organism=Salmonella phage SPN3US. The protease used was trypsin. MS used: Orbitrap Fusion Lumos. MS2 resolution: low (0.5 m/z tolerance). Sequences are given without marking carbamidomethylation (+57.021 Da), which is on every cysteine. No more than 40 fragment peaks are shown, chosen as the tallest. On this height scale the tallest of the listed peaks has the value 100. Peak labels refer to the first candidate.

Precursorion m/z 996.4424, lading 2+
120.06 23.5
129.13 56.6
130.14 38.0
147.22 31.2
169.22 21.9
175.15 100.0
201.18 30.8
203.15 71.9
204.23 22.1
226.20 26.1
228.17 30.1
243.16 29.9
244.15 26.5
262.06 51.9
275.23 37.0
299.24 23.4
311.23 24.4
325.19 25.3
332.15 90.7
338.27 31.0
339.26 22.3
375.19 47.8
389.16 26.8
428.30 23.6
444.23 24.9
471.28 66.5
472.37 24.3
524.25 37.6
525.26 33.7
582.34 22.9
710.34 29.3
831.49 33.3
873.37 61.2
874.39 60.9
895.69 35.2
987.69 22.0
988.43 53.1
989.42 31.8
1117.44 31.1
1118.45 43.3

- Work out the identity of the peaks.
  175.15: y1; 338.27: y2; 524.25: y3; 710.34: y4; 873.37: y5; 988.43: y6; 1117.44: y7; 895.69: y13^2+; 203.15: b2; 332.15: b3; 987.69: precursor-H2O^2+; 989.42: y6 iso1

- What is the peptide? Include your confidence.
  MAEMGLNKEDYWWYR [firm, 99%]

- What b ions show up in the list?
  b2 and b3.

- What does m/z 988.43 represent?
  For m/z 988.43, the assignment is y6: the last 6 residues (DYWWYR), charge 1+.

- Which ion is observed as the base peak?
  The peak at m/z 175.15 is the ion y1, which here means the last residue (R), charge 1+.